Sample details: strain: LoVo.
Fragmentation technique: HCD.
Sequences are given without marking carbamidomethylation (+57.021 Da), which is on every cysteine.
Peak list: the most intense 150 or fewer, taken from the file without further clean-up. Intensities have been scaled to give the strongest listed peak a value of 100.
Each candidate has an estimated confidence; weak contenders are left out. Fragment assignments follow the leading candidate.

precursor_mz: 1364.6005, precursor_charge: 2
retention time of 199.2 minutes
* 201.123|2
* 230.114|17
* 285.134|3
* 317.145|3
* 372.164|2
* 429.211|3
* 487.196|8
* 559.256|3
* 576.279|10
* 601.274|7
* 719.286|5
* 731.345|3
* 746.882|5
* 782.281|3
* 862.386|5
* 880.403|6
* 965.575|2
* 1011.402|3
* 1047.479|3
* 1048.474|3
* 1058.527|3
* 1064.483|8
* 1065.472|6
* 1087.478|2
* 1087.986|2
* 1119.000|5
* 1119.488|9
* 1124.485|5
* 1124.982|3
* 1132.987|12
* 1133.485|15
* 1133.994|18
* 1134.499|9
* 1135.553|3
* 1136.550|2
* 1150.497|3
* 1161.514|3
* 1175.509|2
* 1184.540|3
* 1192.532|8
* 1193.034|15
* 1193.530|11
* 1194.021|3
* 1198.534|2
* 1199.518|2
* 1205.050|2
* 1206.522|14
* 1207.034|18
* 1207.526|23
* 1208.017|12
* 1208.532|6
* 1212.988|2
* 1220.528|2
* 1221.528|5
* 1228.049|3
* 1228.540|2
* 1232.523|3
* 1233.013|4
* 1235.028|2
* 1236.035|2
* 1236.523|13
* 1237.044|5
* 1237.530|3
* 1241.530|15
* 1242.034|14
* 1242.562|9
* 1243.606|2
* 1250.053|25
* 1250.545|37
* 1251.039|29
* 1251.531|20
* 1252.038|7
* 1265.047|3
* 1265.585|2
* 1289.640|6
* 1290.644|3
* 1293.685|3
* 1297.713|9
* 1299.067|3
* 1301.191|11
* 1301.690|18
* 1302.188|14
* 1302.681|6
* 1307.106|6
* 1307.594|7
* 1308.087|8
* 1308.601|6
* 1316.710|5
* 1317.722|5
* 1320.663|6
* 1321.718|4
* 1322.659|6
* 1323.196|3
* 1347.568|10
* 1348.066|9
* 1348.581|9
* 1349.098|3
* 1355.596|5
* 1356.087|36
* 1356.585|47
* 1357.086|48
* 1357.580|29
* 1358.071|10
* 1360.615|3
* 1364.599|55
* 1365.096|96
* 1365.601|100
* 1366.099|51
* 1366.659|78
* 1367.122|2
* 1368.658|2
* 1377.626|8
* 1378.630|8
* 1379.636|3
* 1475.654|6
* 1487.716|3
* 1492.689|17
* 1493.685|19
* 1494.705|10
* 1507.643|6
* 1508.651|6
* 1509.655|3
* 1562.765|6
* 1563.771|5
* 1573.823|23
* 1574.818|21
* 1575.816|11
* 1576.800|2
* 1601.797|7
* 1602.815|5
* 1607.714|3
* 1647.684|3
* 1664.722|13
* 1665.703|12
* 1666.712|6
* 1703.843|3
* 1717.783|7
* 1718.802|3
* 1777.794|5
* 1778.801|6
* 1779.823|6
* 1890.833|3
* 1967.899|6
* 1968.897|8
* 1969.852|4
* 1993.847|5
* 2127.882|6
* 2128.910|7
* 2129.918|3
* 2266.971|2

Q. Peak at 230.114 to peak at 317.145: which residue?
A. Gap of 87.031 observed, consistent with residue mass 87.032 for serine (S).

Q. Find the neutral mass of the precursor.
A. Computed: 2727.186 Da. Method: (m/z − 1.00728) × 2.

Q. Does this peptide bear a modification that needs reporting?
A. No modifications to list.

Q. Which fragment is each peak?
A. y2 +PN (230.114) | y3 +S (317.145) | y5 +HF (601.274) | y8 +SYC (1011.402) | y9 +I (1124.485) | y10 +P (1221.528) | y11 +R (1377.626) | y12 +D (1492.689) | y13 +D (1607.714) | y14 +G (1664.722) | y15 +I (1777.794) | y19 2+ (1150.497) | b2 +SL (201.123) | b4 +NN (429.211) | b5 +F (576.279) | b9 (1064.483) | b11 +GD (1236.523) | b13 +DR (1507.643) | b15 +PI (1717.783) | b17 +SY (1967.899) | b18 +C (2127.882) | b19 2+ +H (1132.987) | b20 2+ +F (1206.522) | b21 2+ +S (1250.053) | y11-NH3 (1360.615) | y12-NH3 (1475.654) | y14-NH3 (1647.684) | y15-H2O 2+ (880.403) | y20-H2O 2+ (1198.534) | b5-NH3 (559.256) | b6-NH3 (719.286) | b21-NH3 2+ (1241.530) | a11 (1208.532) | precursor-H2O 2+ (1355.596) | precursor-NH3 2+ (1356.087) | precursor 2+ (1364.599) | int(HF) (285.134) | int(HFS) (372.164) | b19 2+ isotope (1133.485) | b19 2+ 2nd isotope (1133.994) | b19 2+ 3rd isotope (1134.499) | b20 2+ isotope (1207.034) | b20 2+ 2nd isotope (1207.526) | b20 2+ 3rd isotope (1208.017) | b11 isotope (1237.530) | b21-NH3 2+ isotope (1242.034) | b21 2+ isotope (1250.545) | b21 2+ 2nd isotope (1251.039) | b21 2+ 3rd isotope (1251.531) | precursor-NH3 2+ isotope (1356.585) | precursor-NH3 2+ 2nd isotope (1357.086) | precursor-NH3 2+ 3rd isotope (1357.580) | precursor 2+ isotope (1365.096) | precursor 2+ 2nd isotope (1365.601) | precursor 2+ 3rd isotope (1366.099) | y11 isotope (1378.630) | y11 2nd isotope (1379.636) | y12 isotope (1493.685) | b13 isotope (1508.651) | b13 2nd isotope (1509.655) | y15 isotope (1778.801) | b17 isotope (1968.897)

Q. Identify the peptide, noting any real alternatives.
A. SLNNFCSQIGDDRPISYCHFSPN (prob. 99%)

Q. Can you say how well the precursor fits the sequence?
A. The error is +2.1 ppm relative to the theoretical m/z of 1364.5976.

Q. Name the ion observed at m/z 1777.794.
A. The peak at m/z 1777.794 belongs to y15, i.e. the last 15 residues (IGDDRPISYCHFSPN), charge 1+.

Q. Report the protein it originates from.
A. U4/U6 small nuclear ribonucleoprotein Prp4 (PRPF4, O43172), residues 220 to 242.

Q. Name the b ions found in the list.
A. b2, b4, b5, b9, b11, b13, b15, b17, b18, b19, b20 and b21.